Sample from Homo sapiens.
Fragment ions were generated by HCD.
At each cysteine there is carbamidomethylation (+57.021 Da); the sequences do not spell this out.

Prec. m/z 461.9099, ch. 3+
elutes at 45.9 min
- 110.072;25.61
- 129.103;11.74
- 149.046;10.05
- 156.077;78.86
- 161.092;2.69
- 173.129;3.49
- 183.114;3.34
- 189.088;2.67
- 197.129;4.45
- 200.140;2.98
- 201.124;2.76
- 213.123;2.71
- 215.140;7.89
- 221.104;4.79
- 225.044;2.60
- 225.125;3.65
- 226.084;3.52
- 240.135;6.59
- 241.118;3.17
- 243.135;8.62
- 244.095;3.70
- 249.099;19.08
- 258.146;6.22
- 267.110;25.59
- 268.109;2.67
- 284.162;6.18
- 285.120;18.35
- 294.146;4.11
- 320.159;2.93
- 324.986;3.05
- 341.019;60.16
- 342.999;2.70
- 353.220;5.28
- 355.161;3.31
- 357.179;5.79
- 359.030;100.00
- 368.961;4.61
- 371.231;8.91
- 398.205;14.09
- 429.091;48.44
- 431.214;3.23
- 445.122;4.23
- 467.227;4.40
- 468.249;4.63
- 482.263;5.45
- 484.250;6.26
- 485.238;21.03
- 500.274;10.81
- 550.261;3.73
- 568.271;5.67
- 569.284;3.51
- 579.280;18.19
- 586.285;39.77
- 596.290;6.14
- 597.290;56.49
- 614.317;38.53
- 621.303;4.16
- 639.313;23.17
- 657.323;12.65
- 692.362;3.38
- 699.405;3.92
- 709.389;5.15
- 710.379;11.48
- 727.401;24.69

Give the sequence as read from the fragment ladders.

Precursor record: m/z 461.9099 | charge 3+ | neutral mass 1382.708 Da.

y ladder, starting at 19.018 for water plus a proton, read from the C-terminus:
y1 156.077: +137.059 = H
y2 285.120: +129.043 = E
y3 398.205: +113.085 = L/I
y4 485.238: +87.033 = S
y5 586.285: +101.047 = T
y6 657.323: +71.038 = A
Interval from the last y ion to the full peptide (MH+): 726.39 = a gap, not read here

b series | from N-terminus | start H+ (1.007):
b2 258.146: +257.139 = a gap consistent with E + K, or R + T
b3 371.231: +113.085 = L/I
b4 500.274: +129.043 = E
b5 614.317: +114.043 = N
b6 727.401: +113.084 = L/I

Putting the steps together: [257.139 Da]LENLATSLEH. This is not a full sequence. L = Leu or Ile.

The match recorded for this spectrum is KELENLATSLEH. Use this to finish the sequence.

257.139 = KE (calculated 257.138)
Calculated mass 1382.704 Da; observed 1382.708 Da.

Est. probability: 0.99
Ions assigned:
y1+: 156.077
b5-NH3+: 597.290
y5+: 586.285
b5+: 614.317
imm H: 110.072
y2-H2O+: 267.110
b6+: 727.401
y6-H2O+: 639.313
y4+: 485.238
y2+: 285.120
y3+: 398.205
y6+: 657.323
b6-NH3+: 710.379
b4+: 500.274
b3+: 371.231
internal EL: 243.135
internal EL-CO: 215.140
b2-H2O+: 240.135
b2+: 258.146
internal LEN: 357.179
y5-H2O+: 568.271
b4-H2O+: 482.263
b3-H2O+: 353.220
b6-H2O+: 709.389
y4-H2O+: 467.227
a6+: 699.405
internal EN: 244.095
internal EL-H2O: 225.125
internal EN-H2O: 226.084
internal SL-CO: 173.129
parent++: 692.362
internal SL-H2O: 183.114
internal TSLE: 431.214
b2-NH3+: 241.118
y6-H2O++: 320.159
internal SL: 201.124
internal TS-CO: 161.092
internal TS: 189.088